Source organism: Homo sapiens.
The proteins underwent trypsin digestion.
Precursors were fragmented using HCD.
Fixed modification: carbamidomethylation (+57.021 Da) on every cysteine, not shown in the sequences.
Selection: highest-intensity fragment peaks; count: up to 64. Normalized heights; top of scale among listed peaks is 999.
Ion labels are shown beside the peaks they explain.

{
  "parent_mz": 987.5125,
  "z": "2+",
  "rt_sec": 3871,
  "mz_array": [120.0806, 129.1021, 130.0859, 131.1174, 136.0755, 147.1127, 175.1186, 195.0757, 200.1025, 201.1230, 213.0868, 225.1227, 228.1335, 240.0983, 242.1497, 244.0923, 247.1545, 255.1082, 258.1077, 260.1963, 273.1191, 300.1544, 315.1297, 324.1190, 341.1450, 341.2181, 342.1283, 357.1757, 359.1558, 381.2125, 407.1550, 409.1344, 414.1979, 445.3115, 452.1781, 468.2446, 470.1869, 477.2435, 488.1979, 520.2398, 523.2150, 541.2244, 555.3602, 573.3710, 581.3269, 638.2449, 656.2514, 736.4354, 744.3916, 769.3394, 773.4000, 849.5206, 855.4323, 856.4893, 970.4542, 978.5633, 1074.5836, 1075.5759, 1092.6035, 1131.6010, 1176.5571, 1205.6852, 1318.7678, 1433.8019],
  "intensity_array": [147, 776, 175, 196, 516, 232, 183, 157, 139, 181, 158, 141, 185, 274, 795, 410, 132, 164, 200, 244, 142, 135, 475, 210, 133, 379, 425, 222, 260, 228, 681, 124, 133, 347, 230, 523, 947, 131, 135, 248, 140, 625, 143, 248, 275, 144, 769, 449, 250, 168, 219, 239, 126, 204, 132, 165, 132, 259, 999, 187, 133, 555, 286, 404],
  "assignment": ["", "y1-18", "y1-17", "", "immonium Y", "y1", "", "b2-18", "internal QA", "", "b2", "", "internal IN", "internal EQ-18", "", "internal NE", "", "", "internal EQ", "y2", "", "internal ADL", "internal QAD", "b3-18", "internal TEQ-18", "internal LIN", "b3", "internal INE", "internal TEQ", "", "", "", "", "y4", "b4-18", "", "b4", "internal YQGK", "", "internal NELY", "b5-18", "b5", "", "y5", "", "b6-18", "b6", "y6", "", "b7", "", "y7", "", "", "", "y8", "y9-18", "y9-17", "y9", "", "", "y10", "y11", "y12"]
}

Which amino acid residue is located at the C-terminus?
Lysine, written K.

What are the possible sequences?
1. [Gln->pyro-Glu]-QTEQADLINELYQGKLK (confidence 0.99)

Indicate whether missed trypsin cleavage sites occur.
The peptide has 1, after K15.

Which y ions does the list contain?
y1, y2, y4, y5, y6, y7, y8, y9, y10, y11 and y12.